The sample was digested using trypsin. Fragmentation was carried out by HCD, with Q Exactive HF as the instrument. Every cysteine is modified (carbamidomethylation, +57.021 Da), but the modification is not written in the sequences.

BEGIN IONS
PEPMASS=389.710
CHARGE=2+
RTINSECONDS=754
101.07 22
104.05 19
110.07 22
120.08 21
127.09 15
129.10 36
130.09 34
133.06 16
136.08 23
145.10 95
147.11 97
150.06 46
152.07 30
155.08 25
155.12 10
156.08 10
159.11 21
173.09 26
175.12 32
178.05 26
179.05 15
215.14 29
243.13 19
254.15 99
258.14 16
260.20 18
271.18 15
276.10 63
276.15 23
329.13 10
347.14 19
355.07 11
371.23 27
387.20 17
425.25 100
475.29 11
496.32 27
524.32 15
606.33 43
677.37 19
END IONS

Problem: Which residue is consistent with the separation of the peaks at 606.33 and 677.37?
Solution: The match is alanine (A): gap 71.04, residue mass 71.04.

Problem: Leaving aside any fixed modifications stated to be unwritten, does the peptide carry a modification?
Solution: None.

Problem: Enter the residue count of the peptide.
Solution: Number of residues: 7.

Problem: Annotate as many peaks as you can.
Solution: immonium M 104.05; y1-H2O 129.10; y1-NH3 130.09; a2 145.10; y1 147.11; b2-H2O 155.08; b2 173.09; y2 260.20; internal-MNT-H2O 329.13; internal-MNT 347.14; y4 475.29; y5 606.33; y6 677.37

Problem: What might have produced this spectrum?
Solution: TAMNTIK 0.99

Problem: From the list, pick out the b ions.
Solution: b2.

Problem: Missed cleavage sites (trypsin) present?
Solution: Zero missed sites.

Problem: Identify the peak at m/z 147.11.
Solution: m/z 147.11 is assigned as y1, that is, the last residue (K), charge 1+.

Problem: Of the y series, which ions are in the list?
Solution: y1, y2, y4, y5 and y6.